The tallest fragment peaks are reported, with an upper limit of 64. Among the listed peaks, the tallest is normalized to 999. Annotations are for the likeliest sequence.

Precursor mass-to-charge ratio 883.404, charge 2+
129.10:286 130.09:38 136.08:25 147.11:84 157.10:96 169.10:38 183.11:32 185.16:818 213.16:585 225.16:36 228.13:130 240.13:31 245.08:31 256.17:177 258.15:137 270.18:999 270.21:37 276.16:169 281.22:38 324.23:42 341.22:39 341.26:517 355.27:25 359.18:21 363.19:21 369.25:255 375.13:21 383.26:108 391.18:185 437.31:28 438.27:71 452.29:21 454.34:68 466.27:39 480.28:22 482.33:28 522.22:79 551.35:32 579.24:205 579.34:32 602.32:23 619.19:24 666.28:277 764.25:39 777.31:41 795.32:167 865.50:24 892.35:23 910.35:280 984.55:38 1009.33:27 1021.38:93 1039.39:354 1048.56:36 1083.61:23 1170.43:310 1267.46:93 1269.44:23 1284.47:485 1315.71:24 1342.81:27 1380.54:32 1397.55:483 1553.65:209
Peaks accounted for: {"b3": 270.18, "a2": 185.16, "b2": 213.16, "a4": 341.26, "y11": 1284.47, "y12": 1397.55, "y9": 1039.39, "y10": 1170.43, "y1-H2O": 129.10, "y8": 910.35, "y6": 666.28, "b4": 369.25, "y14": 1553.65, "y5": 579.24, "y3": 391.18, "internal VGV": 256.17, "y2": 276.16, "y7": 795.32, "y2-H2O": 258.15, "internal LN": 228.13, "internal VG": 157.10, "y9-H2O": 1021.38, "y1": 147.11, "y4": 522.22, "a5": 454.34, "y7-H2O": 777.31, "y1-NH3": 130.09, "y12-NH3": 1380.54, "internal ED": 245.08, "b5": 482.33, "internal NME": 375.13, "internal LNM": 359.18}
Suggested sequence: LVGVLNMEDESGMDEK
Reliability: near certain, 99%
Modified residues: none
Calculated monoisotopic mass: 1764.7910 Da
Explained intensity: 87%
Bond coverage: 14 of 15
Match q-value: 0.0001
Protein match: Inorganic pyrophosphatase (ppa, P56153)
Protein positions: 88-103
Precursor neutral mass: 1764.793 Da

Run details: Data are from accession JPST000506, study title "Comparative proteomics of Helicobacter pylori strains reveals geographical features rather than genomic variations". Sample conditions: organism: Helicobacter pylori. The peptides come from proteins digested with trypsin.